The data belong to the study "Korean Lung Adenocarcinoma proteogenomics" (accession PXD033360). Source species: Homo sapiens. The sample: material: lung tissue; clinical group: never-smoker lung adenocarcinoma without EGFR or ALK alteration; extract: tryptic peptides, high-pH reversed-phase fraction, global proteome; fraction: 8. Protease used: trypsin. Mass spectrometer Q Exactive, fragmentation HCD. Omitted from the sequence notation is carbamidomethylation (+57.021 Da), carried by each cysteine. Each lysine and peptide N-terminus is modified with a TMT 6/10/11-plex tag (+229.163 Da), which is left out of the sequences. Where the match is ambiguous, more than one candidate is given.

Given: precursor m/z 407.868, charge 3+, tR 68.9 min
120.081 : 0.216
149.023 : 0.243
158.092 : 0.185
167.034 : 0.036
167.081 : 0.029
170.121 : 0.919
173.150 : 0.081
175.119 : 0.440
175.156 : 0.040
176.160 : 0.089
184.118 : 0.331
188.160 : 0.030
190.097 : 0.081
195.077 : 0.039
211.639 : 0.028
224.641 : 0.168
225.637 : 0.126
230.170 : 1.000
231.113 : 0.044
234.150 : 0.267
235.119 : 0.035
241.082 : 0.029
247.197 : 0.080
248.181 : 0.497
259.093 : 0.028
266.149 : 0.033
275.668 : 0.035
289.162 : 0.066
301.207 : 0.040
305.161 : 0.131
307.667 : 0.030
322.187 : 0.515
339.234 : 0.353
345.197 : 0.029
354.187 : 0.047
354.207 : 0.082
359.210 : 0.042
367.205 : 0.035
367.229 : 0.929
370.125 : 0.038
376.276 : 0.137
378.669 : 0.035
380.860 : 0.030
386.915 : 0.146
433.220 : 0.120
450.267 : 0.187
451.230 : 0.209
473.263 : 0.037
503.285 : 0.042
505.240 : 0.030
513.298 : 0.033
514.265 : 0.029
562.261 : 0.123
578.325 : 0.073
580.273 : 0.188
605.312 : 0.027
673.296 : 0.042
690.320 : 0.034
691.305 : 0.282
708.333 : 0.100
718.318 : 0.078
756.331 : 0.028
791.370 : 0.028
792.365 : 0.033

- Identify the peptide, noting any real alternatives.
  HM[Oxidation]QEEFR [99%]

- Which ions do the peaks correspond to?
  120.081 Imm-F, 158.092 y1-NH3, 175.119 y1, 184.118 b1 2+, 230.170 whole tag, 241.082 internal EE-H2O, 259.093 internal EE, 305.161 y2-NH3, 322.187 y2, 339.234 a1, 367.229 b1, 433.220 y3-H2O, 450.267 b2-CH4SO, 451.230 y3, 514.265 b2, 562.261 y4-H2O, 578.325 b3-CH4SO, 580.273 y4, 690.320 y5-H2O, 691.305 y5-NH3, 708.333 y5, 791.370 y6-CH4SO

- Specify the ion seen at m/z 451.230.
  It is y3 at m/z 451.230: the last 3 residues (EFR), charge 1+.

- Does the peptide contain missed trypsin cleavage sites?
  There are none.